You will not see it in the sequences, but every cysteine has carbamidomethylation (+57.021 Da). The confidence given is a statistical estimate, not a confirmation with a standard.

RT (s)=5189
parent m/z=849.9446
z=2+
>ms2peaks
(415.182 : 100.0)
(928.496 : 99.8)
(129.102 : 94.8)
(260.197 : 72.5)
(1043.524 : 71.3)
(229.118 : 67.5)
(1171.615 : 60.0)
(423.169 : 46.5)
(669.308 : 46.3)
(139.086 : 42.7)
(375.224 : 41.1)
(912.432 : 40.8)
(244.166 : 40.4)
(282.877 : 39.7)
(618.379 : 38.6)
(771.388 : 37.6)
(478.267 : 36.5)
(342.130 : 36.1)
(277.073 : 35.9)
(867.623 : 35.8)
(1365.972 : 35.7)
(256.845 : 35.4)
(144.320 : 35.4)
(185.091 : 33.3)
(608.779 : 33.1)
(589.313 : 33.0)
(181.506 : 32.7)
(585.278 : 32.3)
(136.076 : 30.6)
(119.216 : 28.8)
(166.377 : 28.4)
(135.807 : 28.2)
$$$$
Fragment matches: 415.18 is b4; 928.50 is y8; 129.10 is y1-H2O; 260.20 is y2; 1043.52 is y9; 1171.62 is y10; 669.31 is int. PELDVD; 375.22 is y3; 771.39 is b7; 342.13 is int. DPE; 589.31 is y5
Putative peptide: ADIDIKDPELDVDIK [almost certain, 99%]
Chemical formula: C74H123N17O28 | Theoretical neutral mass: 1697.8723 Da | Error: +1.4 ppm | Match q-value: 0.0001 | Precursor neutral mass: 1697.875 Da | Order not fixed by the main ion series: A1-D4, P8-L10, D11-V12, I14-K15

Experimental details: This sample is of Sparus aurata origin. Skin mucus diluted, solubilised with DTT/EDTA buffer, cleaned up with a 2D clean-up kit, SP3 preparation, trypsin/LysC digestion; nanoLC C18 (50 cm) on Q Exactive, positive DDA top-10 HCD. Experimental condition: material: skin mucus; treatment: hypoxia. Protein cleavage by trypsin. The spectra were recorded on Q Exactive.